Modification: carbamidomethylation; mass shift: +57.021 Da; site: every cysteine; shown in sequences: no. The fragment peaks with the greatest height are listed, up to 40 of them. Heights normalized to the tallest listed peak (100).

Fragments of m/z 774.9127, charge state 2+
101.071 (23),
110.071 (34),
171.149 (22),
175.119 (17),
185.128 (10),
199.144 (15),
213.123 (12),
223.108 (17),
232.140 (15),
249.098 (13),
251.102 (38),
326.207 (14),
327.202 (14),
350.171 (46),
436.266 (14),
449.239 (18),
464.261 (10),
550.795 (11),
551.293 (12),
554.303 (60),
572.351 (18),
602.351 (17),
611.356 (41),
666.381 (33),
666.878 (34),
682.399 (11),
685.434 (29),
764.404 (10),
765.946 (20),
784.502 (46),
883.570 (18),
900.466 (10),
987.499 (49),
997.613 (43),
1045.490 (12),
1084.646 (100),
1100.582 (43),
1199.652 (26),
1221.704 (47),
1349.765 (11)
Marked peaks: 175.119: y1 +R, 554.303: y5, 682.399: y6 +K, 900.466: y7 +W[Dioxidation], 987.499: y8 +S, 1100.582: y9 +L, 550.795: y9^2+, 1199.652: y10 +V, 251.102: b2 +SY, 350.171: b3 +V, 449.239: b4 +V, 223.108: a2, 101.071: immonium Q, 551.293: y9^2+ M+1
Best candidate: SYVVLSW[Dioxidation]KPPGQR
Assignment confidence: highly likely, 90%
Competing matches: none in contention
Error: +0.8 ppm; Intensity explained: 37%; Bond coverage: 8 of 12; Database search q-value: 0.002; Source protein: Myomesin-1 (MYOM1, P52179); Protein positions: 652-664; Taxon: Homo sapiens; Neutral mass: 1547.811 Da; Order not fixed by the main ion series: S1-Y2, P9-Q12

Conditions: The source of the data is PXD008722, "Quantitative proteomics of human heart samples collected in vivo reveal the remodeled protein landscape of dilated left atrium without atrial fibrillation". The analysed material came from Homo sapiens. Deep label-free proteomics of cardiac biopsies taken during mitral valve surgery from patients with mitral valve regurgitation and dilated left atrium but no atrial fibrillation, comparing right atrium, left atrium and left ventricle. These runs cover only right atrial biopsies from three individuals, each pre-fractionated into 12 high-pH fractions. Experimental condition: material: right atrium biopsy; clinical group: mitral valve regurgitation; fraction: 6. Proteolysis was carried out with trypsin. Run on Q Exactive, fragmented with HCD.